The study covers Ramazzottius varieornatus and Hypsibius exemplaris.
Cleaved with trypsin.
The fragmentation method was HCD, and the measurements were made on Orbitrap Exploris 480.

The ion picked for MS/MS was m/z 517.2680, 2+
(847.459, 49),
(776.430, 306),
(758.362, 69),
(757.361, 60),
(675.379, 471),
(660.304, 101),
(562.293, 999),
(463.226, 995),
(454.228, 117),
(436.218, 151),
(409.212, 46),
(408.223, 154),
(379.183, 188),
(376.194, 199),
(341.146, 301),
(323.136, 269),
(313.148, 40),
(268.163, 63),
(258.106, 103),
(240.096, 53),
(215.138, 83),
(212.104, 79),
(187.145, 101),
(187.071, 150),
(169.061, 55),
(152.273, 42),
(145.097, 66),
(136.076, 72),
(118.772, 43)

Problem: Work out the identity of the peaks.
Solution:
b2-H2O+ 169.06
b2+ 187.07
int TL-CO 187.15
int TL 215.14
b3-H2O+ 240.10
b3+ 258.11
b4-H2O+ 341.15
y4+ 376.19
b5-H2O+ 454.23
y5+ 463.23
y6+ 562.29
y7+ 675.38
y8+ 776.43
y9+ 847.46

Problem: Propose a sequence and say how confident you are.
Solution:
#1 EGATLVSGGSR (prob. 99%)

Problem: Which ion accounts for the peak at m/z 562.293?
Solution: The peak at m/z 562.293 is assigned to y6+, which represents the last 6 residues (VSGGSR), charge 1+.